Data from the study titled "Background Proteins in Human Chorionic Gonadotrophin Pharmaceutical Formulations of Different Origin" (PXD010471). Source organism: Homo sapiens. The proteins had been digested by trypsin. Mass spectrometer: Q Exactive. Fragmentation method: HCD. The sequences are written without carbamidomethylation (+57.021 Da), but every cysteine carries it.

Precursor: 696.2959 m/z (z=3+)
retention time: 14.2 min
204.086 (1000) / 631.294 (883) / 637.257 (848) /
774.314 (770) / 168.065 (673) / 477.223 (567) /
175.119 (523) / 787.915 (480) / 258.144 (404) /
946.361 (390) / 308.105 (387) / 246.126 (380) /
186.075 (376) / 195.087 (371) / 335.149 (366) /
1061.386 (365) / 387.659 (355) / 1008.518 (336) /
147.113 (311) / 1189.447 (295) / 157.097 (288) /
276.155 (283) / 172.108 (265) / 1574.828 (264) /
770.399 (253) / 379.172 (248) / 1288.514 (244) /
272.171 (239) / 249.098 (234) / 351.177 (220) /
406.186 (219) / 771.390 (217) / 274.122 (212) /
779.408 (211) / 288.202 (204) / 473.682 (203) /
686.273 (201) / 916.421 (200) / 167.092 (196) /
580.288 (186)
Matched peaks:
  175.119 y1
  335.149 y2
  406.186 y3
  477.223 y4
  637.257 y5
  774.314 y6
  387.659 y6++
  946.361 y8
  473.682 y8++
  1061.386 y9
  1189.447 y10
  1288.514 y11
  379.172 b4
  686.273 b6
  157.097 a2
  351.177 a4
  167.092 int(GH-CO)
  195.087 int(GH)
  246.126 int(CI-CO)
  274.122 int(CI)
  308.105 int(FC)
Plausible peptides:
* SPGHFCIVQDGDHCAACR	99%
Mods: only the fixed ones | Mass error: +4.4 ppm | Intensity explained: 52% | Backbone bonds with an ion: 12 of 17 | From protein: Tumor necrosis factor receptor superfamily member 14 (TNFRSF14, Q92956) | Location: 122-139 | Observed mass: 2085.866 Da | Peptide ends: one end was not made by the enzyme